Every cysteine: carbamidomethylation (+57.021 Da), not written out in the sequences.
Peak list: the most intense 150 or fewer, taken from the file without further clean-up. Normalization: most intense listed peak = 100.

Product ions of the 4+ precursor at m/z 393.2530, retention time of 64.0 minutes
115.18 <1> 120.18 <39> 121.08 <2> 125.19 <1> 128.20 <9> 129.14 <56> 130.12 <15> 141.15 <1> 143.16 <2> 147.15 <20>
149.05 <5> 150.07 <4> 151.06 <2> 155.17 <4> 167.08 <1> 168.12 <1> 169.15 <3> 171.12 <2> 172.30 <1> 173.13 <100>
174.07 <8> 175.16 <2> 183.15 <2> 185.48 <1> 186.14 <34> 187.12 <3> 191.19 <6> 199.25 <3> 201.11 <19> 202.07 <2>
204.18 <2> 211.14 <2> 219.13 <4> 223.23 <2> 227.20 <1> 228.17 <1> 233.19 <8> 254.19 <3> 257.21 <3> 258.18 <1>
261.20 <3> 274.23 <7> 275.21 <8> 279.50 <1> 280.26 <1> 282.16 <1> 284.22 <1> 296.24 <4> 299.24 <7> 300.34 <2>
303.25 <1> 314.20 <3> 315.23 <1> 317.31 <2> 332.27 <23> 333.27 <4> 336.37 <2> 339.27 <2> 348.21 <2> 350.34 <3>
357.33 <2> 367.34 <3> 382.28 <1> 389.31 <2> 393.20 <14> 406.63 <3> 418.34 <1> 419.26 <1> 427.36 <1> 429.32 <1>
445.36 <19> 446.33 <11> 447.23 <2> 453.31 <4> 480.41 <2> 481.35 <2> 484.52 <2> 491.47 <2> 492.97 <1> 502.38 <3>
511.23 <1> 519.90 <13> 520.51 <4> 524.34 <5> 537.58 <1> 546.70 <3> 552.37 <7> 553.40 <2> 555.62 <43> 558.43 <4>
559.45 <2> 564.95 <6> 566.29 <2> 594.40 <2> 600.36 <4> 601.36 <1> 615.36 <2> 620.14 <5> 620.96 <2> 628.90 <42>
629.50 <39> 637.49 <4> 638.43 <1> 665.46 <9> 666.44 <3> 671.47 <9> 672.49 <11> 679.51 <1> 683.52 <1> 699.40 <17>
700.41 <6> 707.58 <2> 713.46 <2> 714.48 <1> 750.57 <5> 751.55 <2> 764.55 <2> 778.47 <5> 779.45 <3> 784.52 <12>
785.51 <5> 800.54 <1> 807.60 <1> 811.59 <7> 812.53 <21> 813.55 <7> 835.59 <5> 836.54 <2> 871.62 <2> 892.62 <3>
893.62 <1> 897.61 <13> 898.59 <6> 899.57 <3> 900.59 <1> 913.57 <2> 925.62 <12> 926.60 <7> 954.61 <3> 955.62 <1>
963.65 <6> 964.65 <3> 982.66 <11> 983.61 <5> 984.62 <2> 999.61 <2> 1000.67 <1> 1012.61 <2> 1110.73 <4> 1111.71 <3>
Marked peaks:
173.13 a(2)
129.14 y(1)-H2O
555.62 y(11)^2
628.90 y(12)^2
120.18 Imm-F
332.27 y(3)
147.15 y(1)
445.36 y(4)
201.11 b(2)
519.90 y(10)^2
275.21 y(2)
811.59 y(8)
296.24 b(3)-H2O
558.43 y(5)
183.15 b(2)-H2O
Top candidate: ISIFAARPGVIIGKK
Match confidence: 0.99
Other possibilities: none found
Monoisotopic mass: 1568.9766 Da; Cleavages seen: 10 of 14; Protein match: 30S ribosomal protein S3 (rpsC, A0ABU5LVW4); Residues: 66-80; Observed mass: 1568.983 Da

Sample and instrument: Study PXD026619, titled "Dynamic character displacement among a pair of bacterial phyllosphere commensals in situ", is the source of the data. Species in the dataset: Rhizobium sp. Leaf68 and Sphingomonas sp. Leaf257. Protein digestion was performed with trypsin. Acquired on Orbitrap Fusion with HCD. Expect fragment mass errors of up to 0.5 m/z.